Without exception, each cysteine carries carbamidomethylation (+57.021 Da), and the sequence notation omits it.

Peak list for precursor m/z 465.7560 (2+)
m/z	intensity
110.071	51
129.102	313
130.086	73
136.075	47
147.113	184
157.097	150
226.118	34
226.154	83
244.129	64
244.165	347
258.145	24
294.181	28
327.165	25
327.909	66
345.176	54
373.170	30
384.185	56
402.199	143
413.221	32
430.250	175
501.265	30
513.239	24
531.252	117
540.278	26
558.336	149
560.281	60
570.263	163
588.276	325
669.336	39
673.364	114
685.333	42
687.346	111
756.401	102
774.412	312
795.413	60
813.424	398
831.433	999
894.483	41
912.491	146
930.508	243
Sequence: VGTDKWPK (0.99)
Molecular formula: C43H67N11O12
Share of listed intensity explained: 76%
Neutral mass: 929.497 Da
Residues whose order the peaks leave open: none
Marked peaks:
| m/z | ion |
|---|---|
| 129.102 | a2 |
| 130.086 | y1-NH3 |
| 147.113 | y1 |
| 157.097 | b2 |
| 226.154 | y2-H2O |
| 244.129 | int. DK |
| 244.165 | y2 |
| 258.145 | b3 |
| 345.176 | a4 |
| 373.170 | b4 |
| 384.185 | b7-NH3++ |
| 402.199 | int. GTDK |
| 413.221 | y3-NH3 |
| 501.265 | b5 |
| 531.252 | int. TDKW |
| 558.336 | y4 |
| 669.336 | b6-H2O |
| 673.364 | y5 |
| 687.346 | b6 |
| 756.401 | y6-H2O |
| 774.412 | y6 |
| 813.424 | y7-H2O |
| 831.433 | y7 |
| 930.508 | parent |

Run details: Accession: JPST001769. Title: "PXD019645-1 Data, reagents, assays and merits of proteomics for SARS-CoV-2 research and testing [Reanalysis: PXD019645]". The proteins had been digested by trypsin. The data come from Orbitrap Fusion Lumos.